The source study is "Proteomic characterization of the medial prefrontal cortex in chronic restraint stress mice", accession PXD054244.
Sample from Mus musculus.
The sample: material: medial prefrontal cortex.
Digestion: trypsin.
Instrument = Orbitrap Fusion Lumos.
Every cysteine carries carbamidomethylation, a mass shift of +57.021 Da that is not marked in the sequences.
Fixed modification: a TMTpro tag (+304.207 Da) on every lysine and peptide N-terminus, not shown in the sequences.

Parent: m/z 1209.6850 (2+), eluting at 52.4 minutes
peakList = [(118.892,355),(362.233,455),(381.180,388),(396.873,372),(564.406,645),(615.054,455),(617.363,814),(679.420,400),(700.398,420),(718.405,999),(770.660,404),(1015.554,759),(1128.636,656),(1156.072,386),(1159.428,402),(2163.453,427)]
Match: GPASTPAELPWTNIDLK (fairly confident)
Modifications: only the fixed ones | Theoretical neutral mass: 2417.3452 Da | From protein: Tectonin beta-propeller repeat-containing protein 1 (Tecpr1, Q80VP0) | Protein's organism: Mus musculus | Residues the ladder does not order: P2-S4, P6-E8, P10-I14, L16-K17
Identified fragments: 362.23: b1+; 564.41: y2+; 617.36: b4+; 679.42: y3+; 700.40: b5-H2O+; 718.41: b5+; 1015.55: b8+; 1128.64: b9+